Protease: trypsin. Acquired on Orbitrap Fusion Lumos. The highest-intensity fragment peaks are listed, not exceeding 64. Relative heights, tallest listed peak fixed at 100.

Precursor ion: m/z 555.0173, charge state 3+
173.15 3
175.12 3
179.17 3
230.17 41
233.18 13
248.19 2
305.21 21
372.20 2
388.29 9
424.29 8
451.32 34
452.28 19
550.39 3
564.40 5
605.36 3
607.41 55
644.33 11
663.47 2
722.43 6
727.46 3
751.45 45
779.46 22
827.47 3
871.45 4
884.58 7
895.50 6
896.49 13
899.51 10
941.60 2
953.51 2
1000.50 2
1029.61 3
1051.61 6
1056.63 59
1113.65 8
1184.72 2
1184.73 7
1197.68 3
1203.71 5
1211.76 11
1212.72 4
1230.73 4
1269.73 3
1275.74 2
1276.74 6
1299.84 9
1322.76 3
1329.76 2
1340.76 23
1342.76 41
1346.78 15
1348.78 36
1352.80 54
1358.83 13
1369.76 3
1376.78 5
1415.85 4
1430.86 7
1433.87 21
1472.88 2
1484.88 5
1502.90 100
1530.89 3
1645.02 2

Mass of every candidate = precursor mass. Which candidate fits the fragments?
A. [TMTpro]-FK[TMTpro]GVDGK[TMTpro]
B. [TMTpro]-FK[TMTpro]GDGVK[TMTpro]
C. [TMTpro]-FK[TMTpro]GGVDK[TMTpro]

Candidate B, [TMTpro]-FK[TMTpro]GDGVK[TMTpro].

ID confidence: confident
Identified fragments: 1056.63 b4, 607.41 y3, 451.32 y1, 779.46 y5, 305.21 whole tag, 452.28 b1, 1211.76 y6, 1113.65 b5, 424.29 a1, 884.58 b2, 1184.73 a6, 722.43 y4, 1212.72 b6, 550.39 y2, 605.36 internal-K[TMTpro]GD, 941.60 b3